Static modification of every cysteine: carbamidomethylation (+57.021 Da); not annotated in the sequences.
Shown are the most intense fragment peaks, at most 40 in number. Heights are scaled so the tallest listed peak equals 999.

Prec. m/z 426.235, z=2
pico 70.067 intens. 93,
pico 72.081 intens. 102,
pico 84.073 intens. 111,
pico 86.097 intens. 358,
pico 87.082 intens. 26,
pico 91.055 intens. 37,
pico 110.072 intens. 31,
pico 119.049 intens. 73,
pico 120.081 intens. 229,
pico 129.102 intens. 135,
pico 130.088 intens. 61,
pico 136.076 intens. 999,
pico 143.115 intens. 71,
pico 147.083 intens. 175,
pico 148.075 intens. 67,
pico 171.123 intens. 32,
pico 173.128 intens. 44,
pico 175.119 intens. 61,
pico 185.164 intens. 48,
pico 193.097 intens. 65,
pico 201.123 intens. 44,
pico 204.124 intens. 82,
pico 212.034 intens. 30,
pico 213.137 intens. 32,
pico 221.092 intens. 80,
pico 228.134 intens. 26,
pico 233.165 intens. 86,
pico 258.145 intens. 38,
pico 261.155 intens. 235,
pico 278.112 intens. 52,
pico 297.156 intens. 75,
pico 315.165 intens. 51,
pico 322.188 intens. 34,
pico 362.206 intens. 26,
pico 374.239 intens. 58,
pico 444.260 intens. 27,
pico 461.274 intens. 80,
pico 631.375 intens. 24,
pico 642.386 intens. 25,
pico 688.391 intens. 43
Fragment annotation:
* 261.155 = y3
* 374.239 = y4
* 461.274 = y5
* 631.375 = y7
* 688.391 = y8
* 221.092 = b2
* 278.112 = b3
* 129.102 = y1-H2O
* 130.088 = y1-NH3
* 193.097 = a2
* 173.128 = int. IS-CO
* 201.123 = int. IS
* 228.134 = int. GGI
* 258.145 = int. GIS
* 315.165 = int. GGIS
* 86.097 = imm L/I
* 136.076 = imm Y
Candidate: YGGISIGGK
Est. probability: 0.99
Other possibilities: nothing close
PTMs: none
Elemental formula: C38H62N10O12
Calculated mass: 850.4549 Da
Intensity explained: 60%
Cleavages seen: 6 of 8
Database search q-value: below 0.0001
From protein: Retinal-specific phospholipid-transporting ATPase ABCA4 (Abca4, O35600)
Order taken from the database: G7-K9

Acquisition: The sample originates from Mus musculus. Conditions of this sample: strain: C57BL/6J; material: retina; extract: global proteome (no glycan enrichment). enzyme=trypsin. Spectra from LTQ Orbitrap Velos.